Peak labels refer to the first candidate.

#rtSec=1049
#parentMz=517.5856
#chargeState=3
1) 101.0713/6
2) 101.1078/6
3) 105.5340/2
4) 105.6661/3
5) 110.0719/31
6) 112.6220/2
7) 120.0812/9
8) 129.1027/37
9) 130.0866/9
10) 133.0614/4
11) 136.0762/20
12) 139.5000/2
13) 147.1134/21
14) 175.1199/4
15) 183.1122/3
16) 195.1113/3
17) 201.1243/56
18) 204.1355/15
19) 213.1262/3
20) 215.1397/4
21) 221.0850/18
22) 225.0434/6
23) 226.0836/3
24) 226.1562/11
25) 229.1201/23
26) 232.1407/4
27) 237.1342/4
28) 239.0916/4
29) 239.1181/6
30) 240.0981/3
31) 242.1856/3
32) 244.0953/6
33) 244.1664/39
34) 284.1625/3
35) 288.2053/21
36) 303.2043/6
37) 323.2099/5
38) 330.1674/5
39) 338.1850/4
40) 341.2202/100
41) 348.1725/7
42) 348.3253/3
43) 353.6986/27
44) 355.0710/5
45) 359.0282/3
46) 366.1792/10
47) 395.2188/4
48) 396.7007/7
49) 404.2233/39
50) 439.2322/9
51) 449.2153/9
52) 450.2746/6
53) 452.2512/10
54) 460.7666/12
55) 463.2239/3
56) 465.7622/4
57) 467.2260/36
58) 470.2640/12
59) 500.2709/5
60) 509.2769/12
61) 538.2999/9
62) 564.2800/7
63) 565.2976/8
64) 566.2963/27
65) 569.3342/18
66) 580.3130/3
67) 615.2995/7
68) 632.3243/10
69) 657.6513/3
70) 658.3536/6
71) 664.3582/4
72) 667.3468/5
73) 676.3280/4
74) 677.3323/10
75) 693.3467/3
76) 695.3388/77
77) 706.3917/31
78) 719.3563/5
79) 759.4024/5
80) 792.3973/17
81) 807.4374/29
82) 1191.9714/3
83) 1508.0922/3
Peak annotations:
101.0713,imm Q
101.1078,a1
120.0812,imm F
129.1027,y1-H2O
130.0866,y1-NH3
147.1134,y1
204.1355,y2
242.1856,b2
303.2043,y3
450.2746,y4
500.2709,b4
565.2976,y5
615.2995,b5
676.3280,y6-NH3
693.3467,y6
Assignment: KIEEDQDQDFVGK [highly likely, 90%]
Modified residues: none
Formula: C66H103N17O26
Intensity explained: 14%
Bonds covered: 9 of 12
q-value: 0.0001
Protein match: ABC1 family protein YPL109C, mitochondrial (YPL109C, Q02981)
Protein's organism: Saccharomyces cerevisiae
Neutral mass: 1549.735 Da
Stretches of unproven order: K1-I2, Q6-D7
Another precursor seems to contribute: DLTHVEPPK (2+, m/z 518.28): b2 229.1201, y2 244.1664, b3 330.1674, y3 341.2202, b4 467.2260, y4 470.2640, b5 566.2963, y5 569.3342, b6 695.3388, y6 706.3917, y7 807.4374

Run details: Sample origin: Saccharomyces cerevisiae. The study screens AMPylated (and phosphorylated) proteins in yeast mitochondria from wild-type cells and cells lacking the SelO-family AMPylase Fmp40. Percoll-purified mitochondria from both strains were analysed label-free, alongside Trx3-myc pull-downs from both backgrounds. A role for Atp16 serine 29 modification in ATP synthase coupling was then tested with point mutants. Recorded for this sample: material: mitochondria; genotype: wild type; method: Orbitrap Exploris 480, DDA positive mode. The proteins underwent trypsin digestion. Spectra were acquired by HCD fragmentation.